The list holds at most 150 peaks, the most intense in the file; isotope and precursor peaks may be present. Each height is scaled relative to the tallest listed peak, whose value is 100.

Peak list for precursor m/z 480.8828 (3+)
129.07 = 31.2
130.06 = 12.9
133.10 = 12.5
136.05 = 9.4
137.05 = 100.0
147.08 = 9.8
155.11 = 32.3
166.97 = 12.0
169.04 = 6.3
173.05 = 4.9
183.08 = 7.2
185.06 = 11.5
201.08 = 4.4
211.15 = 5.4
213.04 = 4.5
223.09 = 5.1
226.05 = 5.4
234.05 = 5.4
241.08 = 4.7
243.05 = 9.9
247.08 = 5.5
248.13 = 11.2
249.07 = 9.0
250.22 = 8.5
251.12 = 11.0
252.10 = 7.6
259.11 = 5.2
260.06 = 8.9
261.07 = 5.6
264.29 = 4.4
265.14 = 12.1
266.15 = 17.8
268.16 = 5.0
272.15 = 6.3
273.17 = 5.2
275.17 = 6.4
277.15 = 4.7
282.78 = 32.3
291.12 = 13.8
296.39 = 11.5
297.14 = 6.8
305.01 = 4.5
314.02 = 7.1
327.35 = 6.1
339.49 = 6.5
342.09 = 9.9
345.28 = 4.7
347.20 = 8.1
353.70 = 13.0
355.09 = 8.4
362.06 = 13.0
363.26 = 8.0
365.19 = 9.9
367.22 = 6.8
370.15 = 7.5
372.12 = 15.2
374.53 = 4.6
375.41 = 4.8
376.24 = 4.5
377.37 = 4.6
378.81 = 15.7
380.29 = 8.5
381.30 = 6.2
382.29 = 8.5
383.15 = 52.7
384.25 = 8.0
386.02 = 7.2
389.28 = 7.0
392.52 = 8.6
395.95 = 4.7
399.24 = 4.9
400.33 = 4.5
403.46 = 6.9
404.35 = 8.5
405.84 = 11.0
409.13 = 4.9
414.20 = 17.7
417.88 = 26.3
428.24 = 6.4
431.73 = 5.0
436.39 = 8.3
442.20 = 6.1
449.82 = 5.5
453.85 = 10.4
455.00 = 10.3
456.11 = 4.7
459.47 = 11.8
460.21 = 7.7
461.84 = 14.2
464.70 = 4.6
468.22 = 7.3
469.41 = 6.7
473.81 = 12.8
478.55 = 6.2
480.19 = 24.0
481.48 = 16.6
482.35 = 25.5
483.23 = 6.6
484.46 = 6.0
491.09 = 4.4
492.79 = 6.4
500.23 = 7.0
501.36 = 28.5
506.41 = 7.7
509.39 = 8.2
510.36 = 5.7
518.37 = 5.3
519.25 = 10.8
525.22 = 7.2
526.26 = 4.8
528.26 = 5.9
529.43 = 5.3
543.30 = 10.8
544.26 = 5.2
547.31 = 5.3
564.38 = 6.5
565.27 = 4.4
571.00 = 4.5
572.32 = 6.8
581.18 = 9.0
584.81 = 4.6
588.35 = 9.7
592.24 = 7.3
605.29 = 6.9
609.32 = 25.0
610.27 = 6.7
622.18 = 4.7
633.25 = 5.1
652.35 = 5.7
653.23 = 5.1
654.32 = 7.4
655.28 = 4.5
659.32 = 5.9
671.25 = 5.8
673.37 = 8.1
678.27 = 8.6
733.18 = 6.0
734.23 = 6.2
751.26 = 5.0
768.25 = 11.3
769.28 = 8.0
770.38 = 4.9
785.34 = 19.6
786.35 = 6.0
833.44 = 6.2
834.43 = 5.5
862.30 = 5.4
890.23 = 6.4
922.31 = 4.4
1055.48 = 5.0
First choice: M(+15.99)EELHNQEMQK(+8.01) (prob. 99%)
PTMs: oxidation on M1 and a heavy SILAC label on K11
Elemental formula: C51[13C]6H93N15[15N]2O22S2
Calculated mass: 1439.6264 Da
Share of listed intensity explained: 20%
Bonds covered: 8 of 10
From protein: Splicing factor, proline- and glutamine-rich (SFPQ, P23246)
Protein positions: 549-559
Neutral mass: 1439.627 Da
Order taken from the database: M1-E2, E3-L4
Peak annotations: 137.05 y1-18, 282.78 y2, 155.11 y1, 785.34 y6, 266.15 y2-17, 414.20 y3, 461.84 y7^2+, 265.14 y2-18, 519.25 b4, 543.30 y4, 786.35 y6 M+1, 671.25 y5, 544.26 y4 M+1, 277.15 b2, 922.31 y7

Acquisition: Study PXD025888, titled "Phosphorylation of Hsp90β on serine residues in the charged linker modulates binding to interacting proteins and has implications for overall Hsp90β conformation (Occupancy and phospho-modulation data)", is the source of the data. Sampled organism(s): Homo sapiens. The instrument used was Orbitrap Fusion. Low-resolution MS/MS; allow 0.5 m/z on fragment masses.